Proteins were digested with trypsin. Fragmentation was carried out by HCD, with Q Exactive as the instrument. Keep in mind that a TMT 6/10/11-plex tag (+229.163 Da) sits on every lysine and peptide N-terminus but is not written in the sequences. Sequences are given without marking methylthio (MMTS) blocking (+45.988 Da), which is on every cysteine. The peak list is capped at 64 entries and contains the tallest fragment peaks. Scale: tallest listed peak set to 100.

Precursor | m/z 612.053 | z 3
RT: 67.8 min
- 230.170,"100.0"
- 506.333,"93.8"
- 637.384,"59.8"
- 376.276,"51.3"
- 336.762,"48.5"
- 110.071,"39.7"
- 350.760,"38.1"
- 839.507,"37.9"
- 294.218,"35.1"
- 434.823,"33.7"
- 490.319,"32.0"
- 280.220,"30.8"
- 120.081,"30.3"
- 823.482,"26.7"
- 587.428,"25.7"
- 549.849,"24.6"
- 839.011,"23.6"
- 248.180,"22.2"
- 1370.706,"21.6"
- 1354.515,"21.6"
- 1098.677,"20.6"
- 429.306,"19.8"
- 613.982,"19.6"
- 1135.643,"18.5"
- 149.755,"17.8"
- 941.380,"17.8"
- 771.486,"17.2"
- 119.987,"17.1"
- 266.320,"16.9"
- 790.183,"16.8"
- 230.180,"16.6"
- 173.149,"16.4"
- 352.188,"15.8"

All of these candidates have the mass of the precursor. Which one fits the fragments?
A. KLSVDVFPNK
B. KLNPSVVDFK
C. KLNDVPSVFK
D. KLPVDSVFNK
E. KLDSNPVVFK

Candidate D. Totals of matched b and y ions: 5 for A, 4 for B, 4 for C, 9 for D and 4 for E.

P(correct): 0.99
Peaks accounted for: y1 376.28 | y2 490.32 | y3 637.38 | y5 823.48 | b1 587.43 | b1++ 294.22 | b2++ 350.76 | b5++ 506.33 | b6++ 549.85 | Imm-F 120.08 | intact tag 230.17